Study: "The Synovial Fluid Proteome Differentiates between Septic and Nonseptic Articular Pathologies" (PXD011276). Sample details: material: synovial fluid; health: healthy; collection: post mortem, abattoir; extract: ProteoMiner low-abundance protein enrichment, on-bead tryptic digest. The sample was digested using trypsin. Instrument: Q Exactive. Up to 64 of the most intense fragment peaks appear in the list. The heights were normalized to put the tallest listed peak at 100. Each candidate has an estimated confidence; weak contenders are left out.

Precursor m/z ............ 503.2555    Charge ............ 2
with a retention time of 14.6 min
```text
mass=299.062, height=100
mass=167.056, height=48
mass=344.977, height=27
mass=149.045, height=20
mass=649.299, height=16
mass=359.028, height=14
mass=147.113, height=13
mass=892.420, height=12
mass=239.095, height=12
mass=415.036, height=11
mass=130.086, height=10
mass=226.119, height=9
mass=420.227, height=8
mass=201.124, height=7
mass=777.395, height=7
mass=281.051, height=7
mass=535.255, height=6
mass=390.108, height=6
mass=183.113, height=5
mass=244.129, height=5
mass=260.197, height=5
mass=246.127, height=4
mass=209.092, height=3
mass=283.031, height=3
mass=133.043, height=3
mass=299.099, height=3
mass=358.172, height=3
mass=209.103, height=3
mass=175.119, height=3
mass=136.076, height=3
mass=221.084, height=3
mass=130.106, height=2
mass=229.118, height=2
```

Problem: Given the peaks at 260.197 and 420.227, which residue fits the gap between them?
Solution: Peak-to-peak difference 160.030; matches cysteine (C) with carbamidomethylation, residue mass 160.031.

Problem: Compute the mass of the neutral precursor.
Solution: Subtract 1.00728 from the m/z and multiply the result by 2: 1004.496 Da.

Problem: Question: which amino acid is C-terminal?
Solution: Lysine, written K.

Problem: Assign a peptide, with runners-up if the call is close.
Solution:
* IDKNDC[+57.0215]LK [99%]

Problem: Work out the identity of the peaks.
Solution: 130.086 [y1-NH3+], 133.043 [imm C(cam)], 147.113 [y1+], 201.124 [a2+], 229.118 [b2+], 260.197 [y2+], 358.172 [internal-DKN], 390.108 [internal-NDC[+57.0215]], 420.227 [y3+], 535.255 [y4+], 649.299 [y5+], 777.395 [y6+], 892.420 [y7+]

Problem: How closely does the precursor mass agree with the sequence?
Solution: Referenced to the computed m/z of 503.2553, the error is +0.4 ppm.

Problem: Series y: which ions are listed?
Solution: y1, y2, y3, y4, y5, y6 and y7.

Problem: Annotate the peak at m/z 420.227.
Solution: m/z 420.227 is labelled y3+, which refers to the last 3 residues (CLK), charge 1+.

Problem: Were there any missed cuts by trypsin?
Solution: 1, after K3.